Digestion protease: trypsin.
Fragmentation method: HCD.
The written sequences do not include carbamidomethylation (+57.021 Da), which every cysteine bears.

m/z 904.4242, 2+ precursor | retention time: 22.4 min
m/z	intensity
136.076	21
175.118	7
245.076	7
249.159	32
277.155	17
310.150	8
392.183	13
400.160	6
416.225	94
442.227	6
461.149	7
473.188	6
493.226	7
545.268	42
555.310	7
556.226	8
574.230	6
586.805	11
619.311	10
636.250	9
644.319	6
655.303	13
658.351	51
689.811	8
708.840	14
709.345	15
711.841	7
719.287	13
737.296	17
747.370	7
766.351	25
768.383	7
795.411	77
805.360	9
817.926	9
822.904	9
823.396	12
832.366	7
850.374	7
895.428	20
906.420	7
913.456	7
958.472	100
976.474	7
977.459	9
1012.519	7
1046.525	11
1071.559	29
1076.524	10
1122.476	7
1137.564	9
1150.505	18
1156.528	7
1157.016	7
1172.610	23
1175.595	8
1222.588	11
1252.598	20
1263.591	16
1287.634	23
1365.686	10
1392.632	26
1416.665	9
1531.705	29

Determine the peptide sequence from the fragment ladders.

For precursor m/z 904.4242 and charge 2+: neutral mass 1806.834 Da.

y ladder (C-terminus first), start = water + proton (19.018):
y1 175.118: +156.100 = R
y? 416.225: +241.107 = residues not identified by this step
y? 545.268: +129.043 = a gap consistent with E
y? 658.351: +113.083 = L/I
y? 795.411: +137.060 = H
y? 958.472: +163.061 = Y
y? 1071.559: +113.087 = L/I
y? 1172.610: +101.051 = T
y? 1287.634: +115.024 = D
y? 1416.665: +129.031 = E
y? 1531.705: +115.040 = D
Intact peptide (MH+) less the final y ion: 276.14 = a mass that would fit L/I + Y

We read the b series from the N-terminus, starting from a proton (1.007):
b2 277.155: +276.148 = a mass that would fit L/I + Y
b3 392.183: +115.028 = D
b5 636.250: +244.067 = a mass that would fit D + E
b6 737.296: +101.046 = T
b7 850.374: +113.078 = L/I
b9 1150.505: +300.131 = a mass that would fit H + Y, or N + W
b10 1263.591: +113.086 = L/I
b11 1392.632: +129.041 = a gap consistent with E

The steps fix (276.148 Da)DEDTLYHL(129.041 Da)(241.107 Da)R, where a mass stands for residues that they leave open. L = Leu or Ile.

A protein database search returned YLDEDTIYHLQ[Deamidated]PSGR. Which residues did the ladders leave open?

The gap of 276.148 is YL, calculated 276.147.
The gap of 129.041 is Q[Deamidated], calculated 129.043.
The gap of 241.107 is PSG, calculated 241.106.
Its calculated mass is 1806.842 Da, and the precursor gives 1806.834.

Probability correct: 0.99
Ions assigned: y1 175.12; y4 416.23; y5 545.27; y6 658.35; y7 795.41; y8 958.47; y9 1071.56; y10 1172.61; y10++ 586.81; y11 1287.63; y11++ 644.32; y12 1416.67; y12++ 708.84; y13 1531.71; y13++ 766.35; y14++ 822.90; b2 277.16; b3 392.18; b5 636.25; b6 737.30; b7 850.37; b9 1150.51; b10 1263.59; b11 1392.63; b6-H2O 719.29; b7-H2O 832.37; a2 249.16; precursor-H2O++ 895.43; internal DE 245.08; internal DEDT 461.15; internal LDED 473.19; internal DTIY 493.23; imm(Y) 136.08; y12++ 13C 709.35